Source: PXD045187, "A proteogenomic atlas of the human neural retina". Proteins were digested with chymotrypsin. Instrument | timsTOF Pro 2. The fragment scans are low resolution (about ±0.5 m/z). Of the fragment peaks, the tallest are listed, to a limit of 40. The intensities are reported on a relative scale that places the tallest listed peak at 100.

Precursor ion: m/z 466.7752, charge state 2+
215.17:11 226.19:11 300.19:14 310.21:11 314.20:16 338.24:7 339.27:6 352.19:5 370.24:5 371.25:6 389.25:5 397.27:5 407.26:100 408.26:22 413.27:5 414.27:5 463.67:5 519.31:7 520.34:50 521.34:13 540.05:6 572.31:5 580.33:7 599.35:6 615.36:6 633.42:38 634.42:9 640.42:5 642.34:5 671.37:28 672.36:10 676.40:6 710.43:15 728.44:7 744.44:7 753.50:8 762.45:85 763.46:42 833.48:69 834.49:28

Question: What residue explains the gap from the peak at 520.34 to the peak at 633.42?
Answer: Observed 113.08, residue mass 113.08, matched to leucine or isoleucine (L/I).

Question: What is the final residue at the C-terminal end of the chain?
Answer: Y, that is, tyrosine.

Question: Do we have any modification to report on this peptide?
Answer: No, none.

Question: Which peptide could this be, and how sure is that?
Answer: VAEILPKY
Probability correct: 99%

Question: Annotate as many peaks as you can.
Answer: y3 407.26, y6 762.45, y7 833.48, y4 520.34, y6 iso1 763.46, y5 633.42, y7 iso1 834.49, y3 iso1 408.26, b3 300.19, y4 iso1 521.34, y2 310.21, y5 iso1 634.42, y6-H2O 744.44, y5-H2O 615.36, b4 413.27, y3-H2O 389.25